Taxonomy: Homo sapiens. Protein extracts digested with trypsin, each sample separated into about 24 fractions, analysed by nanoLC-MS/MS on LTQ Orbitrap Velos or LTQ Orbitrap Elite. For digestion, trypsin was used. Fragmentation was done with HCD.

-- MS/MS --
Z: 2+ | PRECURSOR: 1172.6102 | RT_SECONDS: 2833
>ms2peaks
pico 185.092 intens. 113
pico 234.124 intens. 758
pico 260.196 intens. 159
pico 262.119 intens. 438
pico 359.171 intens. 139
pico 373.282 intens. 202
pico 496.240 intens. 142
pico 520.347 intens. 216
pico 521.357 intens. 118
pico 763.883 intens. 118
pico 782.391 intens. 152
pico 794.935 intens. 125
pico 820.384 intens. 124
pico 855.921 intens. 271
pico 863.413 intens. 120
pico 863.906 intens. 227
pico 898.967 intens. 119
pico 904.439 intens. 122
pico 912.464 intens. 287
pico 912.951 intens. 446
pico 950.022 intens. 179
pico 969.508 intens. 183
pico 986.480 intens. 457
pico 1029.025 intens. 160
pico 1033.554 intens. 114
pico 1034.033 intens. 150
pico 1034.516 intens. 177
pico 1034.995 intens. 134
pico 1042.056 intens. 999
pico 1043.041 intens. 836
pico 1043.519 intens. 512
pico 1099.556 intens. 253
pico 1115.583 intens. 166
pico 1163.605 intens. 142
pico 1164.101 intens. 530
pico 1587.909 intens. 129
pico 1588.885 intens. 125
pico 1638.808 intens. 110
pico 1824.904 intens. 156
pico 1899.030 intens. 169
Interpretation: NFPSPVDAAFRQGHNSVFLIK
Certainty: 0.99
Could also be: -
Calculated mass: 2343.2124 Da
Mass error: -2.8 ppm
Intensity explained: 64%
Species: Homo sapiens
Precursor neutral mass: 2343.206 Da
Order taken from the database: P5-N15
Ion assignments: y2 at 260.196, y3 at 373.282, y4 at 520.347, y17 at 1899.030, y17++ at 950.022, y19++ at 1042.056, y20++ at 1115.583, b2 at 262.119, b3 at 359.171, b15 at 1638.808, b16++ at 863.413, b17 at 1824.904, b17++ at 912.951, b18++ at 986.480, b20++ at 1099.556, y19-NH3++ at 1033.554, b17-NH3++ at 904.439, b19-H2O++ at 1034.033, b19-NH3++ at 1034.516, a2 at 234.124, p-H2O++ at 1163.605, p-NH3++ at 1164.101, PS internal at 185.092, PSPVD internal at 496.240